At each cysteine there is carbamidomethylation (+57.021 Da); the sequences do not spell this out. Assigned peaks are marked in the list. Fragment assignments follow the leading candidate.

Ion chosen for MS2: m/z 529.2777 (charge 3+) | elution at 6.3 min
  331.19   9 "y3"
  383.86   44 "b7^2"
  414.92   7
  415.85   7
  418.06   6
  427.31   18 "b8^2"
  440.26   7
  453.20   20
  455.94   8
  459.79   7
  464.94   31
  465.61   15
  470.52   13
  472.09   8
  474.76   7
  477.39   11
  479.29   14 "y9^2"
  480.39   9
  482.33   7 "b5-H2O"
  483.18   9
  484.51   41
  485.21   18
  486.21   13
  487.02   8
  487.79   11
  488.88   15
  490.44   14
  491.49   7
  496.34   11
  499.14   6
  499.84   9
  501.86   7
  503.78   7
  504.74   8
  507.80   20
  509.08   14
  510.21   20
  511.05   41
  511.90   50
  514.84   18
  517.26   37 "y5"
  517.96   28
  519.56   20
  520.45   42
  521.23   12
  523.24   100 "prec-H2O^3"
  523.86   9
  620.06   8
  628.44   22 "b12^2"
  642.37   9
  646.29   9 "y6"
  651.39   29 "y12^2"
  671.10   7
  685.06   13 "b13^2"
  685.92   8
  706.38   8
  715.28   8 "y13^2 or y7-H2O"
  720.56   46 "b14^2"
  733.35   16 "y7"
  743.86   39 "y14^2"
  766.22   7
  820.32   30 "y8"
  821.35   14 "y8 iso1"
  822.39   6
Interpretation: VGKKSEHSSEGELAK (99%)
PTMs: none
Formula: C66H112N20O25
Intensity explained: 40%
Bonds covered: 10 of 14
Measured neutral mass: 1584.811 Da

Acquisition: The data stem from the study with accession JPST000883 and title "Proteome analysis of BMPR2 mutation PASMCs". The sample was obtained from Mus musculus. Sample details: material: pulmonary artery smooth muscle cells; genotype: BMPR2 mutant, PERK conditional knockout; treatment: hypoxia. Digestion was done with trypsin. The data come from Orbitrap Fusion ETD. Fragment masses are of low resolution, good to about 0.5 m/z.